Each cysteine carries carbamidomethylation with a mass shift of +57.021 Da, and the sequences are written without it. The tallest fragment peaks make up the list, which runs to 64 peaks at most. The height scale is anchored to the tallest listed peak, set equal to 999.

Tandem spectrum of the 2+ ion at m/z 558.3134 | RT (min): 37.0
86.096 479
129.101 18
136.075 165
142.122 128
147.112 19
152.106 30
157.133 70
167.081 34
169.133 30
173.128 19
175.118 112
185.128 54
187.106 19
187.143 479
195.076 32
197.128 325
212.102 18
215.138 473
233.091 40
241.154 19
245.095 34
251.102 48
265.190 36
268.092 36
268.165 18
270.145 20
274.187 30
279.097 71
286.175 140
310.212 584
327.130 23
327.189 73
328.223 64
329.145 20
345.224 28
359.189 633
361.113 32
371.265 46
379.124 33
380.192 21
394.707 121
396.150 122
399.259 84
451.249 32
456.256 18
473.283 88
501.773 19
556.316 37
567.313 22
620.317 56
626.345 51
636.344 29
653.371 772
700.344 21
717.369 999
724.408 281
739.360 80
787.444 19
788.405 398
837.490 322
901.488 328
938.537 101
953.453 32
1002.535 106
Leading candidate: ITLAPM[+15.9949]QAVR
Reliability: 99%
Modifications: oxidation on M6
Elemental formula: C48H86N14O14S
Monoisotopic mass: 1114.6169 Da
Intensity explained: 85%
Cleavages seen: 9 of 9
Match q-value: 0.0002
Annotated peaks: 86.096 imm L/I, 157.133 int(LA-CO), 175.118 y1, 185.128 int(LA), 187.143 a2, 197.128 b2-H2O, 215.138 b2, 245.095 int(PM[+15.9949]), 268.165 int(TLA-H2O), 274.187 y2, 286.175 int(TLA), 310.212 b3-H2O, 327.189 y6-CH4SO 2+, 328.223 b3, 345.224 y3, 359.189 y6 2+, 371.265 a4, 394.707 y7 2+, 399.259 b4, 451.249 y8 2+, 456.256 y4-NH3, 473.283 y4, 501.773 y9 2+, 556.316 y5-CH4SO, 620.317 y5, 653.371 y6-CH4SO, 700.344 y6-NH3, 717.369 y6, 724.408 y7-CH4SO, 788.405 y7, 837.490 y8-CH4SO, 901.488 y8, 938.537 y9-CH4SO, 1002.535 y9

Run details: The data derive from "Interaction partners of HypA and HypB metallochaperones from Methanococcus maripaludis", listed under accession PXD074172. Species: Methanococcus maripaludis. Sample conditions: material: Strep-Tactin affinity-purified protein complexes. The proteins underwent trypsin digestion. Spectra were acquired on Orbitrap Fusion Lumos.